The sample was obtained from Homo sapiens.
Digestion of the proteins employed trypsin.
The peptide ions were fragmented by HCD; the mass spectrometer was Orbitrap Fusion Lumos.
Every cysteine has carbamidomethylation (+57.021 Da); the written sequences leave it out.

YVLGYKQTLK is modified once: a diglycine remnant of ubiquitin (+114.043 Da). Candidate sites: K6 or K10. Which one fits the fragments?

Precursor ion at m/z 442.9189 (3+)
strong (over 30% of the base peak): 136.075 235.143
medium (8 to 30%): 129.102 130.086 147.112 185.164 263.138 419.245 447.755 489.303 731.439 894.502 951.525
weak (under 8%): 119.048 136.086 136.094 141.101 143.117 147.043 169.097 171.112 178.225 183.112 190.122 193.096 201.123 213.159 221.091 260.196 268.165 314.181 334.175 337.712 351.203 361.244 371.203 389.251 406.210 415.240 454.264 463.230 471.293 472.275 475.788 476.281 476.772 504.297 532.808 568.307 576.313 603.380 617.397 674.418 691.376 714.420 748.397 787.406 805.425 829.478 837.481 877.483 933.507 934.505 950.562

The evidence from y1 at 147.112, y3 at 361.244 and y4 at 489.303 fits K6 and not K10. Site = K6; peptide = YVLGYK(gg)QTLK.

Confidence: high
Peak labels:
129.10	y1-18
130.09	y1-17
136.08	imm. Y
143.12	int. LG-28
147.11	y1
171.11	int. LG
185.16	int. VL-28
193.10	int. GY-28
213.16	int. VL
221.09	int. GY
235.14	a2
260.20	y2
263.14	b2
334.18	int. LGY
361.24	y3
371.20	int. K(gg)Q
406.21	int. YK(gg)
447.76	y6^2+
463.23	int. GYK(gg)
471.29	y4-18
472.28	y4-17
489.30	y4
532.81	y8^2+
576.31	int. LGYK(gg)
714.42	y5-17
731.44	y5
877.48	y6-17
894.50	y6
933.51	y7-18
934.51	y7-17
951.53	y7